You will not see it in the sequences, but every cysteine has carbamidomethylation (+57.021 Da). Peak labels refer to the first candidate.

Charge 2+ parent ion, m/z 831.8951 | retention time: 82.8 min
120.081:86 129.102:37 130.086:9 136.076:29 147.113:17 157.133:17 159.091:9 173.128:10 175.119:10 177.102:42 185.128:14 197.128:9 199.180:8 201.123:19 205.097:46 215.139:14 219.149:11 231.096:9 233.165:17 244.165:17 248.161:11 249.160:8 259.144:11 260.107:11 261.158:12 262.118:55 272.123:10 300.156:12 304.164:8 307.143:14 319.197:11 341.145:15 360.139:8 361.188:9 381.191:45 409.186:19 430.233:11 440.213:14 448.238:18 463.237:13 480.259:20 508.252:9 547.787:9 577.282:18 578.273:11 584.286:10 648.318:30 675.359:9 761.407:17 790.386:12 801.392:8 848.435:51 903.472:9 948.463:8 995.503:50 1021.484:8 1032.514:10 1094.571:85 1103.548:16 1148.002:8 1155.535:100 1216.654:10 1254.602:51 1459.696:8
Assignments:
mz,ion
147.11,y1 +K
248.16,y2 +T
319.20,y3 +A
448.24,y4 +E
577.28,y5 +E
648.32,y6 +A
761.41,y7 +L
848.44,y8 +S
995.50,y9 +F
1155.54,y10 +C
578.27,y10++
1254.60,y11 +V
205.10,b2 +GF
262.12,b3 +G
409.19,b4 +F
508.25,b5 +V
129.10,y1-H2O
130.09,y1-NH3
430.23,y4-H2O
177.10,a2
381.19,a4
480.26,a5
157.13,internal-LA-CO
173.13,internal-SL-CO
185.13,internal-LA
201.12,internal-SL
260.11,internal-VC
304.16,internal-GFV
120.08,Imm-F
Top hit: GFGFVCFSLAEEATK
Match probability: 99%
Formula: C76H111N17O23S; Precursor mass error: -0.2 ppm; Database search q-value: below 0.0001; From protein: Polyadenylate-binding protein (100113726, A0A7M7J6Q0); Species: Nasonia vitripennis; Observed mass: 1661.776 Da; Residues whose order the peaks leave open: G1-F2

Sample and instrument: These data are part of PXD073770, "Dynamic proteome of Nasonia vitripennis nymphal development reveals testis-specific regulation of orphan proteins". The specimen is from Nasonia vitripennis. Protease: trypsin. Acquisition was done on Q Exactive HF.